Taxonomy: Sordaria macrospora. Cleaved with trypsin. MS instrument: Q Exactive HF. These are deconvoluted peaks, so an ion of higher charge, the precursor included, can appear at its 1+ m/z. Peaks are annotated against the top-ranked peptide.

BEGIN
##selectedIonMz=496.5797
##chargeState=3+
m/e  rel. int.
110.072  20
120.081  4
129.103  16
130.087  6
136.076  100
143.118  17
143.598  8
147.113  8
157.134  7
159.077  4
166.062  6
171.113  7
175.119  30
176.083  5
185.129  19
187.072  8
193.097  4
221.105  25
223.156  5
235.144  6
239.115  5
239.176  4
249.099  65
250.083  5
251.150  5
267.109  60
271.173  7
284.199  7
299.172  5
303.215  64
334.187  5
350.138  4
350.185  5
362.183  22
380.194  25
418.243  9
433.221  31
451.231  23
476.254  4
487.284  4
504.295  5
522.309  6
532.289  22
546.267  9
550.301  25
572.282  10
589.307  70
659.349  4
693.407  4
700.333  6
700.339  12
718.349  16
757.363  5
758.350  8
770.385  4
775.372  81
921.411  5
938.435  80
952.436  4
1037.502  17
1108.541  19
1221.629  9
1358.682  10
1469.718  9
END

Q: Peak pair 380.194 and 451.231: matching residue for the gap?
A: Delta = 71.037; match: alanine (A) (residue mass 71.037).

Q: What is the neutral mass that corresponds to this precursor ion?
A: 1486.717 Da. Working: subtract the proton mass 1.00728 from the m/z, then multiply by 3.

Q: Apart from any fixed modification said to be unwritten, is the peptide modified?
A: No, nothing to report.

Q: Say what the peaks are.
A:
175.12  y1
303.22  y2
418.24  y3
532.29  y4
589.31  y5
718.35  y6
775.37  y7
938.44  y8
1037.50  y9
1108.54  y10
1221.63  y11
1358.68  y12
267.11  b2
380.19  b3
451.23  b4
550.30  b5
770.39  b7
143.60  y2-NH3++
572.28  y5-NH3
700.34  y6-H2O
757.36  y7-H2O
758.35  y7-NH3
921.41  y8-NH3
249.10  b2-H2O
362.18  b3-H2O
433.22  b4-H2O
239.12  a2
522.31  a5
143.12  int AV-CO
157.13  int IA-CO
159.08  int GE-CO
171.11  int AV
185.13  int IA
187.07  int GE
223.16  int HI-CO
251.15  int HI
284.20  int IAV
350.14  int YGE
110.07  imm H
136.08  imm Y

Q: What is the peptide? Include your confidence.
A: EHIAVYGEGNDKR
Conf.: 99%

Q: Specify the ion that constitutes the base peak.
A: What appears at m/z 136.076 is imm Y, namely the immonium ion of tyrosine.

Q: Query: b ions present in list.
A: b2, b3, b4, b5 and b7.

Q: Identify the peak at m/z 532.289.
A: m/z 532.289 is y4: the last 4 residues (NDKR), charge 1+.